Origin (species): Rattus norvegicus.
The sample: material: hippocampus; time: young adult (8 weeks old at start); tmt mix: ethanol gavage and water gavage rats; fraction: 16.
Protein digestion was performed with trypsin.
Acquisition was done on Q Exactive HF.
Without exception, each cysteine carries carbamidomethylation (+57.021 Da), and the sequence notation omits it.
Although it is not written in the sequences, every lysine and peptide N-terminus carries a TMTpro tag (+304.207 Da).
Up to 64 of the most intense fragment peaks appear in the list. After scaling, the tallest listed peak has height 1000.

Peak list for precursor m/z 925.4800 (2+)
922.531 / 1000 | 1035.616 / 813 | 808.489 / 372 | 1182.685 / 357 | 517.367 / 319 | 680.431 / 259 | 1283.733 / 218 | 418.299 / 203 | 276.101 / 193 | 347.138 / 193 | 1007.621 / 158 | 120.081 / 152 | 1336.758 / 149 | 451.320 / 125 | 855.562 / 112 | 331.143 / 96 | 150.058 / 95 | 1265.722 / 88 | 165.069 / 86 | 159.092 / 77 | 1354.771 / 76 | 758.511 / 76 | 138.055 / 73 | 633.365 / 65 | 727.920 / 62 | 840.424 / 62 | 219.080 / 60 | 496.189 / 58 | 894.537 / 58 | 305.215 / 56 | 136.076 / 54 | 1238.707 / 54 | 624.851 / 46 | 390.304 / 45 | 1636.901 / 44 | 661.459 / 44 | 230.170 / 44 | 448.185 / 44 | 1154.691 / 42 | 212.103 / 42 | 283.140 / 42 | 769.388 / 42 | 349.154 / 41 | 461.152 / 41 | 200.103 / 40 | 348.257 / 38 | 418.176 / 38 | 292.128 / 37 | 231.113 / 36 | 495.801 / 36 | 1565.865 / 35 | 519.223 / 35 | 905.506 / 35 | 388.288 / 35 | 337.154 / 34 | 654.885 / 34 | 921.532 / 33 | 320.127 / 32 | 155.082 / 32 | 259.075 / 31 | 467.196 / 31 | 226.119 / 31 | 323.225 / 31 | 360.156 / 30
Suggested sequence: LVYQNIFTAM[+15.9949]QAM - 0.99
Molecular formula: C77[13C]7H133N17[15N]2O23S2
Intensity explained: 78%
Residues whose order the peaks leave open: Q11-A12
Matched peaks:
- 120.081: imm. F
- 136.076: imm. Y
- 150.058: y1
- 200.103: internal-QA
- 219.080: internal-AM[+15.9949]
- 276.101: internal-M[+15.9949]Q
- 292.128: internal-YQ
- 305.215: intact tag
- 320.127: internal-TAM[+15.9949]
- 331.143: y3-H2O
- 347.138: internal-AM[+15.9949]Q
- 349.154: y3
- 390.304: a1
- 418.176: internal-AM[+15.9949]QA
- 418.299: b1
- 448.185: internal-TAM[+15.9949]Q
- 467.196: internal-FTAM[+15.9949]
- 496.189: y4
- 517.367: b2
- 680.431: b3
- 808.489: b4
- 894.537: a5
- 905.506: b5-NH3
- 922.531: b5
- 1007.621: a6
- 1035.616: b6
- 1154.691: a7
- 1182.685: b7
- 1265.722: b8-H2O
- 1283.733: b8
- 1336.758: b9-H2O
- 1354.771: b9
- 1565.865: b11-CH4SO
- 1636.901: b12-CH4SO